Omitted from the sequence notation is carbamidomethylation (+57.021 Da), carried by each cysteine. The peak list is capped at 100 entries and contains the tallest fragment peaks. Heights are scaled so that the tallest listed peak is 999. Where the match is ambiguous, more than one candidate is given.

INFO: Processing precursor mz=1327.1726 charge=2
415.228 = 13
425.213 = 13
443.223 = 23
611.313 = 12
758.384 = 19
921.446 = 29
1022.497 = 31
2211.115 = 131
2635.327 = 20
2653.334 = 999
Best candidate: AGGTGVPAFYTPTGYGTLVQEGGSPIR
Confidence: 60%
Neutral mass: 2652.331 Da
Identified fragments: 2211.12 = y21 | 443.22 = b6 | 611.31 = b8 | 758.38 = b9 | 921.45 = b10 | 1022.50 = b11 | 425.21 = b6-H2O | 415.23 = a6 | 2653.33 = precursor

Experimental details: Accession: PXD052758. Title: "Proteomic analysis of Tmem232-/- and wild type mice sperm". Taxon: Mus musculus. Experimental condition: material: sperm from caudal epididymis; time: 8 weeks old; multiplexed genotypes: Tmem232 knockout and wild type. Proteins were cut into peptides with trypsin. Acquisition instrument: timsTOF Pro. Processing: isotope clusters collapsed and converted to charge 1; other peaks left as measured.